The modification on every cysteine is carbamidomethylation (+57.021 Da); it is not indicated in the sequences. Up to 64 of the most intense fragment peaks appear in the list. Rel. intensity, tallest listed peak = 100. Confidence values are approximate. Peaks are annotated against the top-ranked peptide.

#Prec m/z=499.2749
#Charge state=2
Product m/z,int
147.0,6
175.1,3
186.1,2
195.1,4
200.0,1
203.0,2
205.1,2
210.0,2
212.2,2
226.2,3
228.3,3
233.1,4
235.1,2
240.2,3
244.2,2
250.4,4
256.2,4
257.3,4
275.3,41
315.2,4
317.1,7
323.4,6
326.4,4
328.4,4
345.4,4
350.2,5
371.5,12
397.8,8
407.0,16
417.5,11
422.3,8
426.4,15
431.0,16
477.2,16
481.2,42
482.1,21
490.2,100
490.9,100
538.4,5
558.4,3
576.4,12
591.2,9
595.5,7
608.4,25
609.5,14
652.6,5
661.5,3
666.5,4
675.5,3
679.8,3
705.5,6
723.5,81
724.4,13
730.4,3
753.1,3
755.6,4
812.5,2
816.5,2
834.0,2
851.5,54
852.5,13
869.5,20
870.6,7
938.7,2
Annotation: 723.5 [b6]; 851.5 [b7]; 275.3 [y2]; 407.0 [b3]; 426.4 [b7 2+]; 852.5 [b7 iso1]; 724.4 [b6 iso1]; 591.2 [y5]; 595.5 [b5]; 705.5 [b6-H2O]; 147.0 [y1]; 257.3 [y2-H2O]
Peptide matches: {"(+42.01)-INHTSKQK": "85%"}
Modified residues: acetylation on the N-terminus | Elemental formula: C42H72N14O14 | Mass error: +0.0 ppm | Share of listed intensity explained: 33% | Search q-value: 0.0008

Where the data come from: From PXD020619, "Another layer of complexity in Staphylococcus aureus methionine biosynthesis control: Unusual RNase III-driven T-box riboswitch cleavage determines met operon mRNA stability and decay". Organism of origin: Staphylococcus aureus subsp. aureus str. Newman. The sample: strain: Newman; material: cells; medium: chemically defined medium without methionine; treatment: methionine addition after methionine deprivation; dose: 10 mM methionine. Enzyme: trypsin. MS2 resolution: low (0.5 m/z tolerance).